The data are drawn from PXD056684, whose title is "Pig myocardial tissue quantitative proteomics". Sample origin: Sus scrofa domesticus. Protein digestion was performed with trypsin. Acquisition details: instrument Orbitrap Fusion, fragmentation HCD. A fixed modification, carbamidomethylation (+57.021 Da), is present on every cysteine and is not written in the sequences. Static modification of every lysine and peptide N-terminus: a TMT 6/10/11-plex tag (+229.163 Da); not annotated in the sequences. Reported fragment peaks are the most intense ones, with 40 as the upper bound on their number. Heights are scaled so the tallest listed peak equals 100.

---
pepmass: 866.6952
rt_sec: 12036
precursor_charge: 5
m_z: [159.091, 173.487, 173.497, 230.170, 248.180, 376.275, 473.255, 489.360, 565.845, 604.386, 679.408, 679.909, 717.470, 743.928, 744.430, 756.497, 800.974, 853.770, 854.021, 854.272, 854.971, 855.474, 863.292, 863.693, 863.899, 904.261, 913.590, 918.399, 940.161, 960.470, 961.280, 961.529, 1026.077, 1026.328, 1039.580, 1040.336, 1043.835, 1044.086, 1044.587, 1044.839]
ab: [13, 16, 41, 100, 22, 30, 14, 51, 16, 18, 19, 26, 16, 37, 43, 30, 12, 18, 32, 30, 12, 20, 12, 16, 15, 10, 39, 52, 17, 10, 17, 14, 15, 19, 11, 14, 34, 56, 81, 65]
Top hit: NEGGESDWVKTEEVVVKEDLQKPVLDLK 90%
Modified residues: only the fixed ones
Chemical formula: C180[13C]20H327N40[15N]5O59
Calculated monoisotopic mass: 4328.4493 Da
Explained intensity: 36%
Bond coverage: 9 of 27
Precursor neutral mass: 4328.440 Da
Assigned peaks: 159.09 imm(W), 230.17 intact tag, 376.28 y1, 473.26 b2, 489.36 y2, 604.39 y3, 717.47 y4, 756.50 y9(2+), 863.29 precursor-17(5+), 913.59 y6, 918.40 b7, 940.16 b19(3+), 960.47 b13(2+)